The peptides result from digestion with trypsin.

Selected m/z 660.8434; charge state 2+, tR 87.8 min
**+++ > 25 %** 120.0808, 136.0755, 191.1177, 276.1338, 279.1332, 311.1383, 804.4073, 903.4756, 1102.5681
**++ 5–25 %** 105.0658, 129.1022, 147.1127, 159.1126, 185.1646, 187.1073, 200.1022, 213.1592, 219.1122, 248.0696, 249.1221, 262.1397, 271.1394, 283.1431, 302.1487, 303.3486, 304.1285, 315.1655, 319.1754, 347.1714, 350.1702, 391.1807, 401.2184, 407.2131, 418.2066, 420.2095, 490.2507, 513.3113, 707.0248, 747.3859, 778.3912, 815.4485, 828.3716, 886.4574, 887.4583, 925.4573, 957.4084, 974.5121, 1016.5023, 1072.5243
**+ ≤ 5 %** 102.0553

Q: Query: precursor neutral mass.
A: Result 1319.672 Da; calc: (m/z − 1.00728) × 2.

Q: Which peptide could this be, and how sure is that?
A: AFGAAVGGSLVEDK
Reliability: high

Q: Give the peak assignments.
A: 804.4073 is y8; 120.0808 is Imm-F; 276.1338 is b3; 191.1177 is a2; 903.4756 is y9; 1102.5681 is y12; 974.5121 is y10; 129.1022 is y1-18; 747.3859 is y7; 219.1122 is b2; 262.1397 is y2; 418.2066 is b5; 490.2507 is y4; 391.1807 is y3; 347.1714 is b4; 147.1127 is y1; 200.1022 is internal GAA; 185.1646 is internal LV-28; 213.1592 is internal LV; 886.4574 is y9-17; 319.1754 is a4; 315.1655 is internal GGSL; 102.0553 is Imm-E

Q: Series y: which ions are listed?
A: y1, y2, y3, y4, y7, y8, y9, y10 and y12.

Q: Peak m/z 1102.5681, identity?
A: Assignment for m/z 1102.5681: y12, i.e. the last 12 residues (GAAVGGSLVEDK), charge 1+.

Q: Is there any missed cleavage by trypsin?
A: It has none.